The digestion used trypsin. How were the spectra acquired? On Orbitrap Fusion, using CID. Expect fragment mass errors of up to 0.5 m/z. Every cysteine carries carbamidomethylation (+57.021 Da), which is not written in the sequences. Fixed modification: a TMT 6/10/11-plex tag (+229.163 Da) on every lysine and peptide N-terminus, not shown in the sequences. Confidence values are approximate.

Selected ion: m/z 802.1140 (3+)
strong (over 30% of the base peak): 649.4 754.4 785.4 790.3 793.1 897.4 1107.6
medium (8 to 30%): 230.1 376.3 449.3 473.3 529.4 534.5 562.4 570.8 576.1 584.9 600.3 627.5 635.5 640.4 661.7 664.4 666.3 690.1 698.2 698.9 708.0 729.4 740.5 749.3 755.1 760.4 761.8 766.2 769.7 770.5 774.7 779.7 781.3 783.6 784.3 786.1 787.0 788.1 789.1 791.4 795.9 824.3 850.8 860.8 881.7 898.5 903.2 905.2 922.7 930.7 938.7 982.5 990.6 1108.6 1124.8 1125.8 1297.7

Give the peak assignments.
529.4 = y4 | 600.3 = y5 +A | 729.4 = y6 +E | 897.4 = y8 +PA | 449.3 = y8++ | 1107.6 = y10 +PL | 761.8 = y14++ | 627.5 = b3 +RQL | 534.5 = b8++ | 584.9 = b9++ +T | 1297.7 = b10 +E | 649.4 = b10++ | 698.2 = b11++ +P | 754.4 = b12++ +L | 903.2 = b15++ +PAE | 938.7 = b16++ +A | 640.4 = b10-H2O++ | 898.5 = y8 13C | 1108.6 = y10 13C

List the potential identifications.
RQLAALGQTEPLPAEAPWAR [confident, 99%]